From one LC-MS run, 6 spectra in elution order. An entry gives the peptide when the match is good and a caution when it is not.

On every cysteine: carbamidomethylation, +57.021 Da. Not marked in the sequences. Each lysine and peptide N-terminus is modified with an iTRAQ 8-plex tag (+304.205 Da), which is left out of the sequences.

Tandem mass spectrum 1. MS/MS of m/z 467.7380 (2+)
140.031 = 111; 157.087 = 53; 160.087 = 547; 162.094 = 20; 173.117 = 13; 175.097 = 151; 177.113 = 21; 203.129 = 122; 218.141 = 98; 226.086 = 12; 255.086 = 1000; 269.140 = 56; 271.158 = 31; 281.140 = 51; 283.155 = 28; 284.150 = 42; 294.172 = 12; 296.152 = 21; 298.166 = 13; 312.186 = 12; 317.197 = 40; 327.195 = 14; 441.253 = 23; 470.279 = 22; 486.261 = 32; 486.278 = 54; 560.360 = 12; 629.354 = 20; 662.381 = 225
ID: unknown

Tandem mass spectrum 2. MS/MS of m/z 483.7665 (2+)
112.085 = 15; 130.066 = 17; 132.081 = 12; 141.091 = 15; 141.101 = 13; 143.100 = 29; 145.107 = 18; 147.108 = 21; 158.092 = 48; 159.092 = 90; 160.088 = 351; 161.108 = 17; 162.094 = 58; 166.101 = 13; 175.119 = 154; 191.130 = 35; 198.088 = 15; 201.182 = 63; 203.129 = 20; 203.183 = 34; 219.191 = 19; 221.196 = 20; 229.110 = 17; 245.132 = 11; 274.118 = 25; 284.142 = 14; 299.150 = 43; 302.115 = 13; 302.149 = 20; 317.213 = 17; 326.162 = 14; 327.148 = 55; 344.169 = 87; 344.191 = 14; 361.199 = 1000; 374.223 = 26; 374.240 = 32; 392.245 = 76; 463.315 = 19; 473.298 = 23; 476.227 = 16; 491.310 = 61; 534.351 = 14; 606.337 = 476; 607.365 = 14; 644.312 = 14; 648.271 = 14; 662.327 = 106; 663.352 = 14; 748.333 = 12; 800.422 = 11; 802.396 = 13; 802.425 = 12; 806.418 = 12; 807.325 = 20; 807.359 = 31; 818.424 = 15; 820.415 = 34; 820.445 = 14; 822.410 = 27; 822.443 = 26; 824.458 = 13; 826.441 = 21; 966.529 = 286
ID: no reliable match

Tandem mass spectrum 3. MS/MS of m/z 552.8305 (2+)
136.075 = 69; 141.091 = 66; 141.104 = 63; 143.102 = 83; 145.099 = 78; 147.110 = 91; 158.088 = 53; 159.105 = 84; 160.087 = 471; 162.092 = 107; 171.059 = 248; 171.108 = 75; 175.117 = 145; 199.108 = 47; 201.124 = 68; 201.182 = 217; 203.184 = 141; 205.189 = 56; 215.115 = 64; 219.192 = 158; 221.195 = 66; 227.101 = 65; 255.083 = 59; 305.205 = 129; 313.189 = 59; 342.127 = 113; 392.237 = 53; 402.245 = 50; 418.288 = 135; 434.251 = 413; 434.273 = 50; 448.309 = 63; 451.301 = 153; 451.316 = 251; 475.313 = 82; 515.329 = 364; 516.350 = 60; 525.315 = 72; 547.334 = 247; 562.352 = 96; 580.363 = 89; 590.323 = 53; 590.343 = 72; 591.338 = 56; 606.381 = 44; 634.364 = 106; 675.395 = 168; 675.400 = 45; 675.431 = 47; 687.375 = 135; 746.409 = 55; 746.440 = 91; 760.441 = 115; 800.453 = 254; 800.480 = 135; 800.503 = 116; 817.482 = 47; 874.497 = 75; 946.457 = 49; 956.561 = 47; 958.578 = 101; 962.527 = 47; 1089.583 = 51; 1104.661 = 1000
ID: LGDLGLGR
Confidence: strong
Could also be: nothing close
Mods: only the fixed ones
Annotated peaks: y1 at 175.12, y2-NH3 at 215.12, y4 at 402.25, b2 at 475.31, y5 at 515.33, a3 at 562.35, b3 at 590.34, y7 at 687.38, b5 at 760.44, prec at 1104.66

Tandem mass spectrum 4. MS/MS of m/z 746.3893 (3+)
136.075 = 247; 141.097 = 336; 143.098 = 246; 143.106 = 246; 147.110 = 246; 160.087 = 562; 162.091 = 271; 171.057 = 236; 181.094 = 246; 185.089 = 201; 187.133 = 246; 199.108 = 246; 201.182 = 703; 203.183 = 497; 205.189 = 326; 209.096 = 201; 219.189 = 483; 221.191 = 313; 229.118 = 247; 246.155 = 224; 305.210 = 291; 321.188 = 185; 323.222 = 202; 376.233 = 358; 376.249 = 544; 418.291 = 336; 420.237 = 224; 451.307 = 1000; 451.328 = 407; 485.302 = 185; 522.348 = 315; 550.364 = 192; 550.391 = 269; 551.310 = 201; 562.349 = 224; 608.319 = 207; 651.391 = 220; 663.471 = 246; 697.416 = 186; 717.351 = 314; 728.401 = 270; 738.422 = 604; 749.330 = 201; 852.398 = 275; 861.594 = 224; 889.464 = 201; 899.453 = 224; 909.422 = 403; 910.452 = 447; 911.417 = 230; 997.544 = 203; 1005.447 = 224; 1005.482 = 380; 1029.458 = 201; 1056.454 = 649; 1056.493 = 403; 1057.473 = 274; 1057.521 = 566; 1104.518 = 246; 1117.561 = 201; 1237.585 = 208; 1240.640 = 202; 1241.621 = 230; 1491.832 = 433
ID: AMTEDGFLAVCSEAK
Confidence: strong
Could also be: nothing close
Mods: only the fixed ones
Annotated peaks: intact tag at 305.21, b1 at 376.25, y1 at 451.31, y2 at 522.35, y3 at 651.39, y4 at 738.42, b5 at 852.40, b6 at 909.42, y6 at 997.54, b7 at 1056.49

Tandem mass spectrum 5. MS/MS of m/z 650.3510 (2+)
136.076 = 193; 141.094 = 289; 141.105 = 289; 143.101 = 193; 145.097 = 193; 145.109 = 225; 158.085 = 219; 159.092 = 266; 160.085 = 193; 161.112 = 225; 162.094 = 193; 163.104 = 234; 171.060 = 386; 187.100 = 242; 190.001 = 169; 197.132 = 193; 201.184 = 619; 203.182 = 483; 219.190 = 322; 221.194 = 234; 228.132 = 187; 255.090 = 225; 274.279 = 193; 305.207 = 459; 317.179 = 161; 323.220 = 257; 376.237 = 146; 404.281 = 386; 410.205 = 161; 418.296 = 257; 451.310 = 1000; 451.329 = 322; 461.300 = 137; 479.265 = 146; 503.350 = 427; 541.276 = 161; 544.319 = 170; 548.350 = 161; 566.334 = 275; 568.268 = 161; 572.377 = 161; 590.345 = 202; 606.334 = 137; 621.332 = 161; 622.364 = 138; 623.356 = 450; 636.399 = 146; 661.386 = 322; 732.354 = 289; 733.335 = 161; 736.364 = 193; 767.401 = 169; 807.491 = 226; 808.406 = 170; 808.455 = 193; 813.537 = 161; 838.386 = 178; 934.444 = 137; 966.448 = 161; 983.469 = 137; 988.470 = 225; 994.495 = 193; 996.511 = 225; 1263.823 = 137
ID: not identified

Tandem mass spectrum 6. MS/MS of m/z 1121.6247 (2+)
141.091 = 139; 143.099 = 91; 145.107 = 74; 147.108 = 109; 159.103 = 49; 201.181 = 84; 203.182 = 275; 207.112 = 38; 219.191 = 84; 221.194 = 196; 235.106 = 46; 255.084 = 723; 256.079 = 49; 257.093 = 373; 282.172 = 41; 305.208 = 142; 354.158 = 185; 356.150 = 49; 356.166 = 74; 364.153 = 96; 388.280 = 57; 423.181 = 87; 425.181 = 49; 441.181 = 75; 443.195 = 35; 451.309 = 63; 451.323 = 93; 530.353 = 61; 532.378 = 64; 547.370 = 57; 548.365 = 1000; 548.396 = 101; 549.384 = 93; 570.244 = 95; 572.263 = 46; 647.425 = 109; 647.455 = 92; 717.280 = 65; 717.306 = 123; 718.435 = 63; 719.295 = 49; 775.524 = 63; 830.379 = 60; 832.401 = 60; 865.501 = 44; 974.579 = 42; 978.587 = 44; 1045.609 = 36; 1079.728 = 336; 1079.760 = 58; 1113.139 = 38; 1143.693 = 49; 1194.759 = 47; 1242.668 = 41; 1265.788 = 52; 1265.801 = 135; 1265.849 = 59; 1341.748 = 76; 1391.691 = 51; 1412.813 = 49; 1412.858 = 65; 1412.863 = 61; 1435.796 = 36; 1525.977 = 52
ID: no confident match

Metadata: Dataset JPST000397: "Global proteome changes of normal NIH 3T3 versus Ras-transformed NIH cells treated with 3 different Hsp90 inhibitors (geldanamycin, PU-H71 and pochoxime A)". Species: Mus musculus. Conditions of this sample: material: cultured fibroblast cells; time: 24 h treatment; medium: DMEM with 10% fetal bovine serum; mixed in run: normal NIH-3T3 and Ras-transformed NIH-3T3 cells treated with vehicle (DMSO), geldanamycin, PU-H71 or pochoxime A. The digest was prepared with trypsin. Acquisition was done on TripleTOF 5600.